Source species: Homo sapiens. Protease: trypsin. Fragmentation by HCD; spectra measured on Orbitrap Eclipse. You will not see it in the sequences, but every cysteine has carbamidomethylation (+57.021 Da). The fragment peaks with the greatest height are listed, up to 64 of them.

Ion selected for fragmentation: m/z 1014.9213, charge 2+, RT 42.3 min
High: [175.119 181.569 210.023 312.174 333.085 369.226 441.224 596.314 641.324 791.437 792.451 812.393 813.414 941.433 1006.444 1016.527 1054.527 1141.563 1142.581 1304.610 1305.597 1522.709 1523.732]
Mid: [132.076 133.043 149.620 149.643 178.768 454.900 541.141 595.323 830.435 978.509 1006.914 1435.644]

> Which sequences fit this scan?
CGDSSSMYSLEGNTVEHR 0.99

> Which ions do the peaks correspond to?
a1	133.043
y1	175.119
y2	312.174
b3	333.085
y3	441.224
y5	641.324
y7	812.393
y8	941.433
y9	1054.527
y10	1141.563
y11	1304.610
y12	1435.644
y13	1522.709

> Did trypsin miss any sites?
Zero.

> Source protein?
Mucin-5AC (MUC5AC, P98088), residues 5561 to 5578.

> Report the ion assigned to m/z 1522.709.
m/z 1522.709 represents y13, namely the last 13 residues (SMYSLEGNTVEHR), charge 1+.